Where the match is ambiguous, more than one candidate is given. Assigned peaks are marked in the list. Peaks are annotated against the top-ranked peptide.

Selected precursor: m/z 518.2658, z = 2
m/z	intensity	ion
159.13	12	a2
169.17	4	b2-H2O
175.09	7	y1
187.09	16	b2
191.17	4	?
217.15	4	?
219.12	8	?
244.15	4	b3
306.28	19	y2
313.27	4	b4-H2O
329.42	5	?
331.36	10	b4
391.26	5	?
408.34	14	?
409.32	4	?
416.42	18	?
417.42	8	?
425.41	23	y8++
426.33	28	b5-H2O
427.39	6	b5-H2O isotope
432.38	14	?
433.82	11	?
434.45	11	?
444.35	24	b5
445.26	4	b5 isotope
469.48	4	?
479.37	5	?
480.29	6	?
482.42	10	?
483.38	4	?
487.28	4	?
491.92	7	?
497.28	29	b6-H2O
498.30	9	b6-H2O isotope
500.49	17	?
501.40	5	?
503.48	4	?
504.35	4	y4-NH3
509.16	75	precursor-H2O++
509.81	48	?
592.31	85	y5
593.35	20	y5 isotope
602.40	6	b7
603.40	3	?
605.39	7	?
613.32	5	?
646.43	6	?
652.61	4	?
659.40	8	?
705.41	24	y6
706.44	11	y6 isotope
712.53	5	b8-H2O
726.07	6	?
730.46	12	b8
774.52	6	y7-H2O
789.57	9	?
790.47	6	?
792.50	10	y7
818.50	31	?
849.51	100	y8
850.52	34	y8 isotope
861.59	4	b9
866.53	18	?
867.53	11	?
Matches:
- SVGSLASQMR | firm, 99%
Modified residues: none
Bond coverage: 7 of 9
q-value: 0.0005
Measured neutral mass: 1034.517 Da

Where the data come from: The study's record names Bathymodiolus thermophilus and Bathymodiolus azoricus. Recorded for this sample: material: gill tissue. The digest was prepared with trypsin. Fragments were measured at unit resolution, so match them within 0.5 m/z.